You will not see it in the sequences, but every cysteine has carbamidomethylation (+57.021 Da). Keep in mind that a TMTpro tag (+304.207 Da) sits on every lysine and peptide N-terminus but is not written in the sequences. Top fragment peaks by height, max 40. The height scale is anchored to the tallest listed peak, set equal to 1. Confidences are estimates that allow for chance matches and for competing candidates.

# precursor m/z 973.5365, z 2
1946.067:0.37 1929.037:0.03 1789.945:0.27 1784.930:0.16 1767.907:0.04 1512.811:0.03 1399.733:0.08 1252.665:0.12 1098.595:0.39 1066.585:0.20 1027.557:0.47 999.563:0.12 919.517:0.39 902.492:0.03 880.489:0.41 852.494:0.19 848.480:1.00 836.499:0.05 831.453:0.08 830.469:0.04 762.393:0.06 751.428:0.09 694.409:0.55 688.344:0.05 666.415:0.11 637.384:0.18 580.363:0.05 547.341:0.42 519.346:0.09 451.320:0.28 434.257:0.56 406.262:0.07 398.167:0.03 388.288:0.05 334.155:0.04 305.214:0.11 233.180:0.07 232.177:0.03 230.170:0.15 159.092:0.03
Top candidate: EIFWFAPNGEK
Confidence: 99%
Chemical formula: C81[13C]14H138N16[15N]4O23
Calculated mass: 1945.0595 Da
Matched intensity: 87%
Bond coverage: 10 of 10
Source protein: Neural cell adhesion molecule 1 (NCAM1, A0A9F5MQT0)
Species: Python bivittatus
Neutral mass: 1945.058 Da
Stretches of unproven order: none
Assignments: 451.320 [y1], 580.363 [y2], 637.384 [y3], 751.428 [y4], 848.480 [y5], 919.517 [y6], 1066.585 [y7], 1252.665 [y8], 1399.733 [y9], 1512.811 [y10], 434.257 [b1], 547.341 [b2], 694.409 [b3], 880.489 [b4], 1027.557 [b5], 1098.595 [b6], 830.469 [y5-H2O], 831.453 [y5-NH3], 902.492 [y6-NH3], 406.262 [a1], 519.346 [a2], 666.415 [a3], 852.494 [a4], 999.563 [a5], 1946.067 [precursor], 334.155 [int(FW)], 398.167 [int(PNGE)], 159.092 [immonium W], 305.214 [tag ion]

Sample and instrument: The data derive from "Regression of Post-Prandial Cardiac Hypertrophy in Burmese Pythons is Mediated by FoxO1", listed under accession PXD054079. The sample analysed here came from Python bivittatus. Sample conditions: material: heart ventricle tissue; mixed: pooled feeding timepoints (TMT multiplex). The peptides result from digestion with trypsin. Note that the instrument was Q Exactive HF-X. These are deconvoluted peaks, so an ion of higher charge, the precursor included, can appear at its 1+ m/z.